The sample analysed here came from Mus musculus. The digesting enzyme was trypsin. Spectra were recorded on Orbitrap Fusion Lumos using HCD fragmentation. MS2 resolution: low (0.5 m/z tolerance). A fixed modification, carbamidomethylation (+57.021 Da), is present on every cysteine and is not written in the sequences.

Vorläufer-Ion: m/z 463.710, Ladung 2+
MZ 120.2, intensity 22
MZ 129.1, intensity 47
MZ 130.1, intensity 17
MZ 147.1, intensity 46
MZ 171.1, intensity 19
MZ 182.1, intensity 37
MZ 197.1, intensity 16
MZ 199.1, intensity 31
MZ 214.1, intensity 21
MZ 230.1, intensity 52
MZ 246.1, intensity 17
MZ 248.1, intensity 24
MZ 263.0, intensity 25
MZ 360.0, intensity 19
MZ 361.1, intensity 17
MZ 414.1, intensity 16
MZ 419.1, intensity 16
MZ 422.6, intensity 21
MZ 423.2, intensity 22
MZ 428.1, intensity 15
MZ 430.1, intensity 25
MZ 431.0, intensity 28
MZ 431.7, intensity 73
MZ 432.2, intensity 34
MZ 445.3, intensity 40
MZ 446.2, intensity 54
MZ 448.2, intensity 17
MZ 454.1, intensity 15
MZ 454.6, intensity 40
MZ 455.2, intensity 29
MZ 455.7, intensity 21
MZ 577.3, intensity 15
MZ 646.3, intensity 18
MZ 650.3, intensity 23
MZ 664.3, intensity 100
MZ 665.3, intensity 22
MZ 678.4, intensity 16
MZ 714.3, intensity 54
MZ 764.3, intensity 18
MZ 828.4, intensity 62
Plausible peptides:
1. DM(+15.99)SSELTK	confident, 99%
Molecular formula: C36H63N9O17S
Theoretical neutral mass: 925.4063 Da
Share of listed intensity explained: 29%
Bond coverage: 4 of 7
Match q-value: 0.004
Protein match: Engulfment and cell motility protein 2 (Elmo2, Q8BHL5)
Location: 681-688
Species: Mus musculus
Stretches of unproven order: D1-M2, S4-L6
Interpreted peaks: 129.1: y(1)-H2O, 147.1: y(1), 248.1: y(2), 263.0: b(2), 419.1: b(4)-H2O, 454.6: p-H2O 2+, 577.3: y(5), 646.3: y(6)-H2O, 664.3: y(6), 665.3: y(6) 13C